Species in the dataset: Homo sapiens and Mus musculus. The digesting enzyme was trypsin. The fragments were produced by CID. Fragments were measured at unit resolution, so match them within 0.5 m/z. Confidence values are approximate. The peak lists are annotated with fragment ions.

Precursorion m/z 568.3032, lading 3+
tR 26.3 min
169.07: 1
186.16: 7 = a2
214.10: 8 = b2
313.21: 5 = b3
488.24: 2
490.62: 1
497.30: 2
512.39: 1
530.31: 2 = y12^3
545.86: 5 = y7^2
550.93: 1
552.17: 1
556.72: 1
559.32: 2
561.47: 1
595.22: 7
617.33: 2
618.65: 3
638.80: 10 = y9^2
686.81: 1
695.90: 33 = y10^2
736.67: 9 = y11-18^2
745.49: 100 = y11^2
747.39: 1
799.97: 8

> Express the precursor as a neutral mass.
The expression (m/z − 1.00728) × 3 evaluates to 1701.888 Da.

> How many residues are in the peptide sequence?
It contains 13 residues.

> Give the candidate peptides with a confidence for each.
#1 NVVNSVDYVEHAK(+229.16) - 99%

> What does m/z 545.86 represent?
m/z 545.86 is y7^2: the last 7 residues (DYVEHAK), charge 2+.

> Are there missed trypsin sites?
Zero missed sites.

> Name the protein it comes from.
Syntaxin-2 (Stx2, Q00262, Mus musculus), residues 236 to 248.

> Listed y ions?
y7, y9, y10, y11 and y12.